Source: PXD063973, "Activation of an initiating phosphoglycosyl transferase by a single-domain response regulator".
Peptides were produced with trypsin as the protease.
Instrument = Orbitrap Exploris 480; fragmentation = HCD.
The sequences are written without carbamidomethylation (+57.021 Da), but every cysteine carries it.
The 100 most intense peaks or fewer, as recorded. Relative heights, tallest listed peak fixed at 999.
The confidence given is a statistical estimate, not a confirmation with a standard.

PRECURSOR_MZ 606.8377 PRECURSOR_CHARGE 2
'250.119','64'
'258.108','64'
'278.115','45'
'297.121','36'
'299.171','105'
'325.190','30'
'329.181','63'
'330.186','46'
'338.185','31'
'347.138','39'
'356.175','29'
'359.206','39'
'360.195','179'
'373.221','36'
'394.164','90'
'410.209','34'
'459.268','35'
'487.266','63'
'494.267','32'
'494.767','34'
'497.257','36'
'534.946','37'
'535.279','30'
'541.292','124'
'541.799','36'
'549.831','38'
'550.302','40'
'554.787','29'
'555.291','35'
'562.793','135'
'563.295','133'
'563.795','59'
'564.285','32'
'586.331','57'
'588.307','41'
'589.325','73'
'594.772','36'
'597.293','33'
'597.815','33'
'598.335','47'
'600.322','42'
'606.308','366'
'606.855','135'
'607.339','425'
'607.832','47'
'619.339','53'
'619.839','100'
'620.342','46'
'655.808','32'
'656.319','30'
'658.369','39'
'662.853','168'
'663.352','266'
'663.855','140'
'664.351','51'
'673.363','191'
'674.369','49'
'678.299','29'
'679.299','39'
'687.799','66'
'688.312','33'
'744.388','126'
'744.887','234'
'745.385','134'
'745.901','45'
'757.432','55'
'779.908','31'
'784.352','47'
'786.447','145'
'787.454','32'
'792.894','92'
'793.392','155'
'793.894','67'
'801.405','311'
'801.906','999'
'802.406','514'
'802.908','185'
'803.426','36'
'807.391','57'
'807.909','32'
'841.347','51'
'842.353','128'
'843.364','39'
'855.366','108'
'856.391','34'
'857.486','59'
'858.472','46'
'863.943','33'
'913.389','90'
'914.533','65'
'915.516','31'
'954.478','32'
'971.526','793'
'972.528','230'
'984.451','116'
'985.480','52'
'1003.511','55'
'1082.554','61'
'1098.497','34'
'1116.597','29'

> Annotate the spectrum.
y3+ +SRP (359.206), y4+ +Q (487.266), y5+ +V (586.331), y6+ +S (673.363), y7+ +L (786.447), y8+ +A (857.486), y10+ +GG (971.526), y11++ +Q (550.302), b3+ +LQG (299.171), y11-NH3+ (1082.554), y11-H2O++ (541.292), b4-H2O+ (338.185), b5-NH3+ (410.209), int(GALS) (329.181), y11-H2O++ isotope (541.799), y6+ isotope (674.369), y7+ isotope (787.454), y10+ isotope (972.528)

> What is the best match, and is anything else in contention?
LQGGALSVQSRP
Reliability: 0.99

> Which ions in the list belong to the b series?
b3.